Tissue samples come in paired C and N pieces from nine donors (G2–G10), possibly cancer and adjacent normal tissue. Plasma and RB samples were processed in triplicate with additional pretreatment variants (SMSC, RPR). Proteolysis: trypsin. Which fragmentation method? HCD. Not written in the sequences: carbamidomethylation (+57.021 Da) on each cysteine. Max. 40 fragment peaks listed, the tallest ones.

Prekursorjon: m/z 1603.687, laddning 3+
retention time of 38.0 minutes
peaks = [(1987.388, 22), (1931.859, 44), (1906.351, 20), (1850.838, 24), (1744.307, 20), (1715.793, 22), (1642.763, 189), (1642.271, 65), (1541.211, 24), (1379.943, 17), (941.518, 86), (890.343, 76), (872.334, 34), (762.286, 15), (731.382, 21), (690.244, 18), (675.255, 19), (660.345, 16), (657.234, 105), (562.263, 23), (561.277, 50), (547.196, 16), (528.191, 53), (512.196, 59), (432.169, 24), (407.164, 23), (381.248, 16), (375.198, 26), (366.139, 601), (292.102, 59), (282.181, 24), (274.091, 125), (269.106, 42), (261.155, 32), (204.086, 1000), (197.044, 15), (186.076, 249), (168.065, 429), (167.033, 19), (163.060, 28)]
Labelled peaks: none
Best candidate: unidentified
Neutral mass: 4808.039 Da